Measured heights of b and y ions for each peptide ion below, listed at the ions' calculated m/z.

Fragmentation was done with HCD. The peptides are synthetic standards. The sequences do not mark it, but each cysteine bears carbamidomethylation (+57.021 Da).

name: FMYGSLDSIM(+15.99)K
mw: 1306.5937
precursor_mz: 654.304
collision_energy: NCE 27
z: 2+
mz_values: [1029.492, 866.429, 279.116, 515.250, 609.291, 809.407, 494.264, 722.375, 294.148, 147.113, 1160.533, 442.180, 580.770, 407.232]
intensity_values: [100, 47, 46, 16, 15, 14, 10, 10, 9, 6, 5, 5, 2, 2]
ann: ["y9", "y8", "b2", "y9^2", "y5", "y7", "y4", "y6", "y2", "y1", "y10", "b3", "y10^2", "y3"]

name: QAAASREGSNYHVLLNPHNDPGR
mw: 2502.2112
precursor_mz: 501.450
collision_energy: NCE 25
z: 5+
mz_values: [329.193, 200.103, 616.331, 558.263, 566.797, 396.691, 456.909, 136.074, 510.254, 271.140, 684.860, 495.580, 597.296, 444.220, 792.375, 792.391, 453.712, 424.862, 695.322, 348.165, 175.119, 511.264, 578.289, 721.354, 714.353, 571.289, 411.223]
intensity_values: [100, 95, 35, 34, 31, 26, 17, 16, 14, 12, 10, 10, 9, 7, 6, 6, 6, 6, 6, 5, 5, 5, 4, 4, 4, 4, 2]
ann: ["y3", "b2", "y11^2", "y5", "y10^2", "y7^2", "y12^3", "Y immonium", "y9^2", "b3", "y12^2", "b14^3", "y16^3", "y4", "y7", "y22^3", "y8^2", "b12^3", "y6", "y6^2", "y1", "y13^3", "y15^3", "y19^3", "b7", "b16^3", "y11^3"]

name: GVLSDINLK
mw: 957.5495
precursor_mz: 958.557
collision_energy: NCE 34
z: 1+
mz_values: [374.240, 487.324, 472.240, 357.213, 270.181, 689.383, 585.324, 802.467, 260.197, 699.367, 602.351, 812.451, 147.113, 157.097]
intensity_values: [100, 58, 55, 46, 44, 37, 35, 26, 22, 21, 21, 20, 17, 10]
ann: ["y3", "y4", "b5", "b4", "b3", "y6", "b6", "y7", "y2", "b7", "y5", "b8", "y1", "b2"]

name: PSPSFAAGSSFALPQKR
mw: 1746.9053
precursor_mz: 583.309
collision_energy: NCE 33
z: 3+
mz_values: [528.325, 185.092, 782.418, 733.891, 175.119, 581.322, 712.446, 616.841, 690.375, 825.934, 264.666, 641.409, 545.804, 859.515, 1090.600, 946.547, 587.282, 1161.637, 1033.579, 321.208, 517.293, 216.140, 430.261, 1232.675, 369.177]
intensity_values: [100, 65, 41, 29, 28, 27, 27, 27, 26, 19, 19, 18, 14, 14, 13, 12, 10, 10, 8, 6, 6, 5, 5, 4, 3]
ann: ["y4", "b2", "y15^2", "y14^2", "y1", "y11^2", "y6", "y12^2", "y13^2", "y16^2", "y4^2", "y5", "y10^2", "y7", "y10", "y8", "b6", "y11", "y9", "y5^2", "y9^2", "y3^2", "y7^2", "y12", "b4"]

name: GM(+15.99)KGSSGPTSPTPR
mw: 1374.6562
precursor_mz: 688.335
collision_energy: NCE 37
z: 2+
mz_values: [1043.512, 586.307, 812.426, 899.458, 986.490, 1171.607, 755.405, 557.304, 272.172, 175.119]
intensity_values: [100, 54, 51, 41, 30, 18, 15, 11, 10, 10]
ann: ["y11", "y12^2", "y8", "y9", "y10", "y12", "y7", "y5", "y2", "y1"]

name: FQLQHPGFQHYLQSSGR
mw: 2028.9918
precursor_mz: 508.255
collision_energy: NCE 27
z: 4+
mz_values: [585.629, 688.839, 459.562, 534.263, 276.134, 647.347, 505.248, 628.315, 757.368, 542.272, 810.410, 406.204, 610.802, 640.313, 136.073, 654.336, 547.934, 499.586, 748.875, 611.802, 474.238, 461.891, 947.469, 407.537, 319.172, 405.709, 808.410, 692.333, 389.218, 1083.537, 619.301, 327.672, 821.398, 175.119, 408.204, 538.268, 1279.618, 324.177, 1075.528, 232.140]
intensity_values: [100, 91, 37, 31, 29, 29, 28, 22, 20, 17, 14, 14, 13, 13, 12, 7, 6, 6, 6, 5, 5, 5, 4, 4, 3, 3, 3, 3, 2, 2, 2, 2, 2, 1, 1, 1, 1, 1, 1, 1]
ann: ["y15^3", "y12^2", "y12^3", "y5", "b2", "y6", "y13^3", "y16^3", "y13^2", "b9^2", "y7", "y4", "b10^2", "y11^2", "Y immonium", "b5", "y14^3", "b12^3", "b12^2", "y10^2", "y8^2", "b11^3", "y8", "b10^3", "y3", "y7^2", "b7", "b11^2", "b3", "b9", "b16^3", "b5^2", "y14^2", "y1", "y10^3", "y9^2", "y11", "y6^2", "y9", "y2"]

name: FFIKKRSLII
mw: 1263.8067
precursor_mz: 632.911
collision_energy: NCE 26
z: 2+
mz_values: [567.363, 295.144, 485.842, 857.593, 729.498, 970.677, 559.376, 510.821, 245.186, 601.403]
intensity_values: [100, 33, 33, 32, 23, 21, 15, 14, 9, 6]
ann: ["b9^2", "b2", "y8^2", "y7", "y6", "y8", "y9^2", "b8^2", "y2", "y5"]

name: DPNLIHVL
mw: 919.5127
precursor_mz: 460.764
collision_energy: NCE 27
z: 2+
mz_values: [132.102, 403.250, 368.229, 708.440, 594.397, 481.313, 327.130, 231.170, 690.357, 213.087, 440.214, 345.682]
intensity_values: [100, 70, 60, 48, 36, 34, 26, 19, 19, 17, 14, 10]
ann: ["y1", "y7^2", "y3", "y6", "y5", "y4", "b3", "y2", "b6", "b2", "b4", "b6^2"]

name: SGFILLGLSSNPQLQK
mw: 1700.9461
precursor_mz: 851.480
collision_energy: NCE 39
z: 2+
mz_values: [292.129, 613.367, 405.213, 147.113, 1071.579, 388.255, 901.474, 518.297, 275.171, 1014.558, 1184.663, 814.442, 727.410, 516.314, 145.061, 1297.747]
intensity_values: [100, 66, 36, 20, 19, 17, 16, 16, 10, 9, 8, 8, 7, 6, 5, 5]
ann: ["b3", "y5", "b4", "y1", "y10", "y3", "y8", "b5", "y2", "y9", "y11", "y7", "y6", "y4", "b2", "y12"]

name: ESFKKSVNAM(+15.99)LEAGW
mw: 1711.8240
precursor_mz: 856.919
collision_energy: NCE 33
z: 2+
mz_values: [262.119, 205.097, 333.156, 217.082, 569.782, 620.340, 690.845, 991.521, 626.324, 806.441, 920.484, 575.282, 707.372, 462.198, 726.364, 1138.556, 492.245, 1251.640, 364.150, 1380.683, 496.264, 754.874, 675.348, 722.318, 1221.593, 1508.741]
intensity_values: [100, 86, 23, 20, 19, 16, 16, 15, 13, 13, 12, 11, 10, 9, 8, 8, 7, 6, 5, 4, 3, 3, 3, 2, 2, 2]
ann: ["y2", "y1", "y3", "b2", "b10^2", "b5", "b12^2", "b9", "b11^2", "b7", "b8", "y5", "b6", "y4", "b13^2", "b10", "b4", "b11", "b3", "b12", "b9^2", "b14^2", "y12^2", "y6", "y11", "b14"]

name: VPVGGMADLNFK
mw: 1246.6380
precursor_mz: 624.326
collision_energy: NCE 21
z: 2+
mz_values: [574.792, 952.456, 1051.524, 197.128, 296.197, 895.434, 521.308, 526.266, 727.344, 707.372, 353.218, 1148.577, 636.335, 954.471, 294.181, 838.413, 541.280, 147.113, 612.317, 1101.540, 410.240, 408.224, 840.428]
intensity_values: [100, 32, 23, 17, 10, 9, 7, 7, 6, 5, 4, 4, 3, 3, 3, 3, 2, 2, 2, 2, 2, 2, 1]
ann: ["y11^2", "y9", "y10", "b2", "b3", "y8", "y4", "y10^2", "b8", "y6", "b4", "y11", "y5", "b10", "y2", "y7", "b6", "y1", "b7", "b11", "b5", "y3", "b9"]

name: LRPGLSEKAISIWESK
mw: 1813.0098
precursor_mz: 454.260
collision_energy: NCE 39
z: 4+
mz_values: [234.145, 549.267, 270.192, 753.425, 147.113, 476.782, 363.187, 424.267, 537.351, 881.520, 624.383, 952.557, 662.351, 533.324, 726.422, 749.383, 441.264, 576.840, 467.256, 862.467, 377.216, 367.245]
intensity_values: [100, 68, 49, 48, 45, 32, 30, 25, 20, 16, 11, 10, 8, 8, 7, 7, 6, 4, 4, 3, 3, 2]
ann: ["y2", "y4", "b2", "b7", "y1", "b9^2", "y3", "b4", "b5", "b8", "b6", "b9", "y5", "b10^2", "b13^2", "y6", "b8^2", "b11^2", "y8^2", "y7", "b7^2", "b3"]

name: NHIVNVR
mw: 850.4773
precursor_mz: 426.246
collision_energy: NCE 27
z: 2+
mz_values: [600.383, 487.299, 252.109, 369.224, 365.193, 388.230, 175.119, 464.262, 578.305, 274.187, 677.373, 737.442, 289.656]
intensity_values: [100, 75, 69, 40, 20, 12, 9, 2, 2, 2, 2, 1, 1]
ann: ["y5", "y4", "b2", "y6^2", "b3", "y3", "y1", "b4", "b5", "y2", "b6", "y6", "b5^2"]